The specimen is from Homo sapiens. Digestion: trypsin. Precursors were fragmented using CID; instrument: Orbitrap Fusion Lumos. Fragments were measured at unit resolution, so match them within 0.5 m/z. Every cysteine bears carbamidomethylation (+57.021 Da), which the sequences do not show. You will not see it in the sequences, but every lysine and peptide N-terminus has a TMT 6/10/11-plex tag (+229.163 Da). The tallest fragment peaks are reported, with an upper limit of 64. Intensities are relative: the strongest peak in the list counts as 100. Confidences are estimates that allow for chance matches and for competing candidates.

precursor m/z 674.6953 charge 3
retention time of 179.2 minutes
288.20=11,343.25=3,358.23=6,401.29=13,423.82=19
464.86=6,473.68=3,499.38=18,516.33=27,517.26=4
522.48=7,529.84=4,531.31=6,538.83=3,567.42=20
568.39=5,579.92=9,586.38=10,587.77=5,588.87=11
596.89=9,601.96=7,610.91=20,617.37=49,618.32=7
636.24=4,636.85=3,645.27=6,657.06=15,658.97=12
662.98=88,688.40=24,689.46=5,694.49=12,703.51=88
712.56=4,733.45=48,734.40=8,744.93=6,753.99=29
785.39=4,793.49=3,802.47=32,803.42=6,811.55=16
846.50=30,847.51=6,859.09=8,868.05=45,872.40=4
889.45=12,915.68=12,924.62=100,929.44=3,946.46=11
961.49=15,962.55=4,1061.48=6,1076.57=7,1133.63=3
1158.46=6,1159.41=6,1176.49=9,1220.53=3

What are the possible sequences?
IGVSFIDDGSNATDLLR
Confidence: 0.99
Other contenders: none close

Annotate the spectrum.
* 288.20 = y2
* 401.29 = y3
* 516.33 = y4
* 617.37 = y5
* 688.40 = y6
* 802.47 = y7
* 889.45 = y8
* 946.46 = y9
* 473.68 = y9 2+
* 1061.48 = y10
* 531.31 = y10 2+
* 1176.49 = y11
* 588.87 = y11 2+
* 645.27 = y12 2+
* 343.25 = b1
* 499.38 = b3
* 586.38 = b4
* 733.45 = b5
* 846.50 = b6
* 423.82 = b6 2+
* 961.49 = b7
* 1076.57 = b8
* 538.83 = b8 2+
* 1133.63 = b9
* 567.42 = b9 2+
* 1220.53 = b10
* 610.91 = b10 2+
* 703.51 = b12 2+
* 753.99 = b13 2+
* 811.55 = b14 2+
* 868.05 = b15 2+
* 924.62 = b16 2+
* 785.39 = y7-NH3
* 929.44 = y9-NH3
* 464.86 = y9-H2O 2+
* 579.92 = y11-H2O 2+
* 529.84 = b8-H2O 2+
* 601.96 = b10-H2O 2+
* 658.97 = b11-H2O 2+
* 694.49 = b12-H2O 2+
* 744.93 = b13-H2O 2+
* 859.09 = b15-H2O 2+
* 915.68 = b16-H2O 2+
* 517.26 = y4 isotope
* 618.32 = y5 isotope
* 689.46 = y6 isotope
* 734.40 = b5 isotope
* 803.42 = y7 isotope
* 847.51 = b6 isotope
* 962.55 = b7 isotope

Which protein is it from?
RNA-binding protein 45 (RBM45, Q8IUH3), residues 317 to 333.

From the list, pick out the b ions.
b1, b3, b4, b5, b6, b7, b8, b9, b10, b12, b13, b14, b15 and b16.

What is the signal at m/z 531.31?
The m/z 531.31 peak is y10 2+, meaning the last 10 residues (DGSNATDLLR), charge 2+.

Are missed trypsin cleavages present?
It has none.